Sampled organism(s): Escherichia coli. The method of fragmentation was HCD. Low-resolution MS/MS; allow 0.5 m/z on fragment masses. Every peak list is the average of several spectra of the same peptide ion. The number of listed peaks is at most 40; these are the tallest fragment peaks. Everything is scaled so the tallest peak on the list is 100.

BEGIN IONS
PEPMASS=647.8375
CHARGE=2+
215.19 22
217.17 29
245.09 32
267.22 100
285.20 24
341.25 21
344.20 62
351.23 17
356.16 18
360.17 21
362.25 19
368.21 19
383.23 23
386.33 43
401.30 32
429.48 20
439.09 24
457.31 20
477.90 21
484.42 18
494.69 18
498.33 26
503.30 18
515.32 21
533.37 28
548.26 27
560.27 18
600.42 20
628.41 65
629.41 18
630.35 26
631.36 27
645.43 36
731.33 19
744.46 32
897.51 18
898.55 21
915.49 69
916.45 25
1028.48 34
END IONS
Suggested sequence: IATDPFVGNLTF
Estimated probability: 0.99
Formula: C61H91N13O18; Monoisotopic mass: 1293.6605 Da; Explained intensity: 40%; Cleavages seen: 6 of 11; Protein: Elongation factor G (fusA, P0A6M8); Species: Escherichia coli
Fragment assignments: y2+ = 267.22; y3-H2O+ = 362.25; b4-H2O+ = 383.23; b4+ = 401.30; b5+ = 498.33; y5-H2O+ = 533.37; b6+ = 645.43; b7+ = 744.46; b9-H2O+ = 897.51; b9-NH3+ = 898.55; b9+ = 915.49; b9+ M+1 = 916.45; b10+ = 1028.48